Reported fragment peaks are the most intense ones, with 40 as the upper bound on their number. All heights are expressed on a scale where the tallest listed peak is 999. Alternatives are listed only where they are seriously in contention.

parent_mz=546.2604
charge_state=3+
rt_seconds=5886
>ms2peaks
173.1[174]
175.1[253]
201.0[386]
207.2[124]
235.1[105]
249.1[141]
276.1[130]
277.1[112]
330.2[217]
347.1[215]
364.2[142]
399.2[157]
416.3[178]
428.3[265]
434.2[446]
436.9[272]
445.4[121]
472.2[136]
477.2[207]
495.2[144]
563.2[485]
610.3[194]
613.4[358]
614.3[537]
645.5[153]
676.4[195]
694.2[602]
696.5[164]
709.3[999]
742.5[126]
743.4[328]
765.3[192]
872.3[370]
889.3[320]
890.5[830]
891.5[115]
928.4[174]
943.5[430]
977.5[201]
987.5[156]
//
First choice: HAC(cam)LAGVYAMESATR (0.99)
PTMs: carbamidomethylation on C3
Elemental formula: C68H109N21O22S2
Mass error: +5.9 ppm
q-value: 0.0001
Observed mass: 1635.759 Da
Peaks accounted for: 175.1 y(1), 276.1 y(2), 330.2 y(3)-NH3, 347.1 y(3), 434.2 y(4), 436.9 b(8)^2, 472.2 b(9)^2, 563.2 y(5), 610.3 b(6), 694.2 y(6), 709.3 b(7), 765.3 y(7), 872.3 b(8), 928.4 y(8), 943.5 b(9)

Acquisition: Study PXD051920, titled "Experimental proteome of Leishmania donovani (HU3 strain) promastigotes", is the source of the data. In terms of species, the sample is from Leishmania donovani. Experimental condition: strain: HU3; material: promastigote cells; time: mid-logarithmic growth phase; medium: RPMI with 10% fetal bovine serum and hemin. Digestion enzyme: trypsin. Acquisition instrument: LTQ Orbitrap Velos. Expect fragment mass errors of up to 0.5 m/z.